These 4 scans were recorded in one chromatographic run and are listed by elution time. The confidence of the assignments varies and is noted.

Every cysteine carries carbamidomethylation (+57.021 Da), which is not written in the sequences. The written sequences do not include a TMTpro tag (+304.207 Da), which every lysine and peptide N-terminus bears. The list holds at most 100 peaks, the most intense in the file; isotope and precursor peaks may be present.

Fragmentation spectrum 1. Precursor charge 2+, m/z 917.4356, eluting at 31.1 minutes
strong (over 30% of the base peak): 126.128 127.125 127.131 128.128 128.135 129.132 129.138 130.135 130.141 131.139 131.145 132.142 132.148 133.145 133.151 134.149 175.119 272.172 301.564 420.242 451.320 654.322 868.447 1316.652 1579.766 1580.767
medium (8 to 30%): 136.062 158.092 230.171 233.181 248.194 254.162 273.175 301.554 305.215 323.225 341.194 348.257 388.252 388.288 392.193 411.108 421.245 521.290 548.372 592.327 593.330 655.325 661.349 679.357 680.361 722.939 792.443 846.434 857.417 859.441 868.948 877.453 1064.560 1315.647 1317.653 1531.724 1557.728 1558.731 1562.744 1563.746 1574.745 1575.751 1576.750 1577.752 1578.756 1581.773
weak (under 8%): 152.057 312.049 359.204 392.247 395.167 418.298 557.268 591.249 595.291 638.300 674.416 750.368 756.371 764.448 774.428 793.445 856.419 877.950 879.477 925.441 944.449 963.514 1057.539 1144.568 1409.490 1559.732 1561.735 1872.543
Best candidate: DTASLSTTPSES(ph)PR isolated at M+1 [0.90]; or DTASLSTTPS(ph)ESPR isolated at M+1 [0.10]
Same sequence; the site is what is uncertain.
Assigned peaks (top candidate): 175.119 is y1; 272.172 is y2; 420.242 is b1; 521.290 is b2; 592.327 is b3; 679.357 is b4; 792.443 is b5; 879.477 is b6; 158.092 is y1-NH3; 254.162 is y2-H2O; 341.194 is y3-H3PO4; 557.268 is y5-H3PO4; 654.322 is y6-H3PO4; 856.419 is y8-H3PO4; 1315.647 is y13-H3PO4; 661.349 is b4-H2O; 774.428 is b5-H2O; 392.247 is a1; 764.448 is a5; 305.215 is tag ion; 126.128 is reporter ion; 127.125 is reporter ion; 127.131 is reporter ion; 128.128 is reporter ion; 128.135 is reporter ion; 129.132 is reporter ion; 129.138 is reporter ion; 130.135 is reporter ion; 130.141 is reporter ion; 131.139 is reporter ion; 131.145 is reporter ion; 132.142 is reporter ion; 132.148 is reporter ion; 133.145 is reporter ion; 133.151 is reporter ion; 134.149 is reporter ion; 273.175 is y2+i; 421.245 is b1+i; 593.330 is b3+i; 655.325 is y6-H3PO4+i; 680.361 is b4+i; 793.445 is b5+i; 857.417 is y8-H3PO4+i; 1316.652 is y13-H3PO4+i; 1317.653 is y13-H3PO4+2i

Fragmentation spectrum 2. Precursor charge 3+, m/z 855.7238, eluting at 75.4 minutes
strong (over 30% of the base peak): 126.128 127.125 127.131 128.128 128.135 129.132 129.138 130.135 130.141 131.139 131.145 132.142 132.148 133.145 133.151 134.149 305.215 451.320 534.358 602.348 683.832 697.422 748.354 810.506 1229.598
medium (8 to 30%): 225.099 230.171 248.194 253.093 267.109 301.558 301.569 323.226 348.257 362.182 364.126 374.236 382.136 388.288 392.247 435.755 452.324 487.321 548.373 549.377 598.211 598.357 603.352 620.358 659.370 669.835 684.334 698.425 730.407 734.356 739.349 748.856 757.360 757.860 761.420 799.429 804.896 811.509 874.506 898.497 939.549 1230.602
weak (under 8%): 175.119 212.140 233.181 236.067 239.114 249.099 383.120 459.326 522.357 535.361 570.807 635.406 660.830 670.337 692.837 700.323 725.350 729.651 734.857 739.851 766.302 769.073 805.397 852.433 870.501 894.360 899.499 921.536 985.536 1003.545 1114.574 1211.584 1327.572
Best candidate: S(ph)LDGAS(ph)VSEN(deam)HEIYM(ox)K [0.90]
Assigned peaks: 451.320 is y1; 598.357 is y2; 761.420 is y3; 874.506 is y4; 1003.545 is y5; 570.807 is y6²⁺; 692.837 is y8²⁺; 700.323 is b3; 534.358 is y2-CH4SO; 697.422 is y3-CH4SO; 810.506 is y4-CH4SO; 939.549 is y5-CH4SO; 985.536 is y5-H2O; 683.832 is y8-H2O²⁺; 487.321 is b2-H3PO4; 602.348 is b3-H3PO4; 659.370 is b4-H3PO4; 730.407 is b5-H3PO4; 1327.572 is b10-H3PO4; 894.360 is b13-NH3²⁺; 364.126 is internal EN(deam)H-H2O; 382.136 is internal EN(deam)H; 305.215 is tag ion; 126.128 is reporter ion; 127.125 is reporter ion; 127.131 is reporter ion; 128.128 is reporter ion; 128.135 is reporter ion; 129.132 is reporter ion; 129.138 is reporter ion; 130.135 is reporter ion; 130.141 is reporter ion; 131.139 is reporter ion; 131.145 is reporter ion; 132.142 is reporter ion; 132.148 is reporter ion; 133.145 is reporter ion; 133.151 is reporter ion; 134.149 is reporter ion; 452.324 is y1+i; 535.361 is y2-CH4SO+i; 603.352 is b3-H3PO4+i; 684.334 is y8-H2O²⁺+i; 698.425 is y3-CH4SO+i; 811.509 is y4-CH4SO+i

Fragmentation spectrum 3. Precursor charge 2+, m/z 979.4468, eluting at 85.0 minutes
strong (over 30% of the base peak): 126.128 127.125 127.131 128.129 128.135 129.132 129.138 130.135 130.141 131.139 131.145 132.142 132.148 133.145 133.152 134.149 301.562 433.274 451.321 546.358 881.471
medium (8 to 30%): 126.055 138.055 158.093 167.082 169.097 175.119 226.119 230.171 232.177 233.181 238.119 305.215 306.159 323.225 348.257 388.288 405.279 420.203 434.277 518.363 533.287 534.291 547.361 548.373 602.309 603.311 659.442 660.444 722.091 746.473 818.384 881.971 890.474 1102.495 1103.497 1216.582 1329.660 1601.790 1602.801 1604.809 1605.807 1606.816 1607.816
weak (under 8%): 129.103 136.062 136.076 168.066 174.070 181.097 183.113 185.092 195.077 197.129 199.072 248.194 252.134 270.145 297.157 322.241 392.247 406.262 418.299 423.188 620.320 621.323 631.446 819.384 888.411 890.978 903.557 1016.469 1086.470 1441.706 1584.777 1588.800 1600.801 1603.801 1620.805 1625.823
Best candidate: QILSQS(ph)TDS(ph)LNMR isolated at M+1 [0.70]; or QILSQS(ph)T(ph)DSLNMR isolated at M+1 [0.25]
Same sequence; the site is what is uncertain.
Assigned peaks (top candidate): 175.119 is y1; 306.159 is y2; 420.203 is y3; 533.287 is y4; 433.274 is b1; 546.358 is b2; 659.442 is b3; 746.473 is b4; 158.093 is y1-NH3; 602.309 is y5-H3PO4; 818.384 is y7-H3PO4; 405.279 is a1; 518.363 is a2; 631.446 is a3; 305.215 is tag ion; 126.128 is reporter ion; 127.125 is reporter ion; 127.131 is reporter ion; 128.129 is reporter ion; 128.135 is reporter ion; 129.132 is reporter ion; 129.138 is reporter ion; 130.135 is reporter ion; 130.141 is reporter ion; 131.139 is reporter ion; 131.145 is reporter ion; 132.142 is reporter ion; 132.148 is reporter ion; 133.145 is reporter ion; 133.152 is reporter ion; 134.149 is reporter ion; 434.277 is b1+i; 534.291 is y4+i; 547.361 is b2+i; 603.311 is y5-H3PO4+i; 660.444 is b3+i; 819.384 is y7-H3PO4+i

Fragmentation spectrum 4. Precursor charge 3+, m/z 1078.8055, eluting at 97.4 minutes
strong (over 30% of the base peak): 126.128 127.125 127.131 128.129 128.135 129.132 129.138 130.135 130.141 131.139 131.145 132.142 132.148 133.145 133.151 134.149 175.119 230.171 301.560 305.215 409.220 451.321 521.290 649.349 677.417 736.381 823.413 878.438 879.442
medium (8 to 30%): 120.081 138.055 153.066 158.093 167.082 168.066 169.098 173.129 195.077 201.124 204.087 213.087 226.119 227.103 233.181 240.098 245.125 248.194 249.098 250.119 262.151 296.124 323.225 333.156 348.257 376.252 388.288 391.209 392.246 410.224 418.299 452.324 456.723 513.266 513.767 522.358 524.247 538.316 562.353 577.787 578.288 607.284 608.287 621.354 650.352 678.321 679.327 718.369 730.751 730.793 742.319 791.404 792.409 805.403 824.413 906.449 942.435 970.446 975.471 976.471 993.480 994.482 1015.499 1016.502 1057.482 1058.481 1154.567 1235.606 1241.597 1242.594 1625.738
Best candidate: SEQSSMSIEFGQESPEHS(ph)FAMDFSR [0.40]; or SEQSSMSIEFGQES(ph)PEHSFAMDFSR [0.40]; or SEQSSMS(ph)IEFGQESPEHSFAMDFSR [0.05]
Same sequence; the site is what is uncertain.
Assigned peaks (top candidate): 175.119 is y1; 262.151 is y2; 409.220 is y3; 524.247 is y4; 392.246 is b1; 521.290 is b2; 649.349 is b3; 736.381 is b4; 823.413 is b5; 1154.567 is b8; 158.093 is y1-NH3; 245.125 is y2-NH3; 391.209 is y3-H2O; 718.369 is b4-H2O; 805.403 is b5-H2O; 621.354 is a3; 333.156 is internal FGQ; 120.081 is immonium F; 305.215 is tag ion; 126.128 is reporter ion; 127.125 is reporter ion; 127.131 is reporter ion; 128.129 is reporter ion; 128.135 is reporter ion; 129.132 is reporter ion; 129.138 is reporter ion; 130.135 is reporter ion; 130.141 is reporter ion; 131.139 is reporter ion; 131.145 is reporter ion; 132.142 is reporter ion; 132.148 is reporter ion; 133.145 is reporter ion; 133.151 is reporter ion; 134.149 is reporter ion; 410.224 is y3+i; 650.352 is b3+i; 824.413 is b5+i

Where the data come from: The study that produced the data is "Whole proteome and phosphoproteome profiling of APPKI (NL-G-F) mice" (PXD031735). This one is from Mus musculus. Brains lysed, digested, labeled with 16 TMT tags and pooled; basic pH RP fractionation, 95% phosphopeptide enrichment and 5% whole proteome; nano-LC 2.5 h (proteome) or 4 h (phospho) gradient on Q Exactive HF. Protease for the digest: trypsin. Spectra from Q Exactive HF, fragmentation method HCD.